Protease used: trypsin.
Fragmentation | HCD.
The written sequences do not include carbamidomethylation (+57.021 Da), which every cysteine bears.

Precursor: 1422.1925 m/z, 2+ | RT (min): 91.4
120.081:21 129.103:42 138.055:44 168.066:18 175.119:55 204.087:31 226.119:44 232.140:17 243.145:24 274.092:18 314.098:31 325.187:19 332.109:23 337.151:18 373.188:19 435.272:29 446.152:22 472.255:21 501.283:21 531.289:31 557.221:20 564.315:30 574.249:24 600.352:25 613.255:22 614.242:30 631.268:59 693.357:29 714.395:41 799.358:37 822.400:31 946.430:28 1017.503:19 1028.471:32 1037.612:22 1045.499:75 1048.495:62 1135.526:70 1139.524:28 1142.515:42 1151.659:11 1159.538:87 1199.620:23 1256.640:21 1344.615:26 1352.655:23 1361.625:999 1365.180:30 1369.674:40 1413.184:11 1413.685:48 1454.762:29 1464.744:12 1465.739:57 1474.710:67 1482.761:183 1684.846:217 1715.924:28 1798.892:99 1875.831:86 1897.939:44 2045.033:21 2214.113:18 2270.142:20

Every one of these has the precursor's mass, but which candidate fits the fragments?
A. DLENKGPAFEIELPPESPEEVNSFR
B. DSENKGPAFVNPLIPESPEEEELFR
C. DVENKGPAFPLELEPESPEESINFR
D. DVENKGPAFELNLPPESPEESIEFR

B; DSENKGPAFVNPLIPESPEEEELFR. Matches (b and y ions) = 2 for A, 25 for B, 1 for C and 3 for D.

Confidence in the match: near certain
Labelled peaks: 120.081 [immonium F], 175.119 [y1], 226.119 [internal GPA], 243.145 [internal NK], 314.098 [b3-H2O], 325.187 [internal NPL], 332.109 [b3], 373.188 [internal GPAF], 435.272 [y3], 446.152 [b4], 557.221 [b5-NH3], 564.315 [y4], 574.249 [b5], 613.255 [b6-H2O], 614.242 [b6-NH3], 631.268 [b6], 693.357 [y5], 799.358 [b8], 822.400 [y6], 946.430 [b9], 1017.503 [a10], 1028.471 [b10-NH3], 1045.499 [b10], 1048.495 [y8], 1135.526 [y9], 1142.515 [b11-NH3], 1159.538 [b11], 1199.620 [y21++], 1256.640 [y22++], 1352.655 [b13-NH3], 1361.625 [y11], 1369.674 [b13], 1413.184 [parent-H2O++], 1413.685 [parent-NH3++], 1454.762 [a14], 1464.744 [b14-H2O], 1465.739 [b14-NH3], 1474.710 [y12], 1482.761 [b14], 1684.846 [y14], 1798.892 [y15], 2045.033 [y17], 2270.142 [y20]